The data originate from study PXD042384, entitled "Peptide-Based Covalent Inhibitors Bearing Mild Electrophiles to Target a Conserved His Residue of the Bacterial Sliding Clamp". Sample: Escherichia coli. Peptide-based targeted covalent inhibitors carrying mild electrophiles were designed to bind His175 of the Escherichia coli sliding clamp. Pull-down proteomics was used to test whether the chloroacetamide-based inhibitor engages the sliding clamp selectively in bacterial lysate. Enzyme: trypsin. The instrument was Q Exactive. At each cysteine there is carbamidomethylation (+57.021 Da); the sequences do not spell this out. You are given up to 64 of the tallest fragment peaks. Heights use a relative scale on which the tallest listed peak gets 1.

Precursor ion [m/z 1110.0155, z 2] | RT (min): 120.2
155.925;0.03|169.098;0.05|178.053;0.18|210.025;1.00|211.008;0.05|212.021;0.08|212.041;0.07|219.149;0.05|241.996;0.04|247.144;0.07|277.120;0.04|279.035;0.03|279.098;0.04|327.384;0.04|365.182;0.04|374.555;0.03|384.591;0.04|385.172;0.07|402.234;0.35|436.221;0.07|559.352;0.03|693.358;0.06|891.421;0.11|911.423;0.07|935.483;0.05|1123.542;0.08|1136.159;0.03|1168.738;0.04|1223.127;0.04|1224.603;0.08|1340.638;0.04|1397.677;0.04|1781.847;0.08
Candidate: FVTDFEQQTGMEIYQPGTK
Estimated confidence: good, 90%
Other candidates: none in contention
Share of listed intensity explained: 23%
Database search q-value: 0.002
Observed mass: 2218.016 Da
Stretches of unproven order: F1-V2, T3-Q8, G10-M11, E12-I13, Y14-Q15, P16-K19
Labelled peaks:
219.149	a2+
247.144	b2+
402.234	y4+
693.358	y6+
935.483	y8+
1123.542	y10+
1224.603	y11+